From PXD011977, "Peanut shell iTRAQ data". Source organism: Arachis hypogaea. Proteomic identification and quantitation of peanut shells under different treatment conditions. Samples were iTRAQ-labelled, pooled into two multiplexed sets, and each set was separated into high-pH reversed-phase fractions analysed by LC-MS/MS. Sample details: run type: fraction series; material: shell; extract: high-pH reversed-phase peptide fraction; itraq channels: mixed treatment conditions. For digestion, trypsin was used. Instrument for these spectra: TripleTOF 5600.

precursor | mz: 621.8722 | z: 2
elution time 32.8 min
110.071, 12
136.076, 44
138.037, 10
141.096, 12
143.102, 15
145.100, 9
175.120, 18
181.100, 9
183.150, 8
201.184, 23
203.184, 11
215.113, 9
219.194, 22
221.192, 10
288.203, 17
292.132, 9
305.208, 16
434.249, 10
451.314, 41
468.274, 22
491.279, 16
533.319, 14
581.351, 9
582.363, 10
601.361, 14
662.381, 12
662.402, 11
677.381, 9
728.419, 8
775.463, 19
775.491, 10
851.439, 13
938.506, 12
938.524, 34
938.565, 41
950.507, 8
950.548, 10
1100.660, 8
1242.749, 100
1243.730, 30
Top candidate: [iTRAQ8plex]-YIFLAVGR (98%)
Modifications: an iTRAQ 8-plex tag on the N-terminus
Molecular formula: C53[13C]7H95N14[15N]O13
Share of listed intensity explained: 32%
Cleavages seen: 4 of 7
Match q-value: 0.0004
Precursor neutral mass: 1241.730 Da
Stretches of unproven order: L4-G7
Explained peaks: 136.076 immonium Y; 175.120 y1; 215.113 y2-NH3; 468.274 b1; 581.351 b2; 662.402 y6; 728.419 b3; 775.491 y7; 1242.749 parent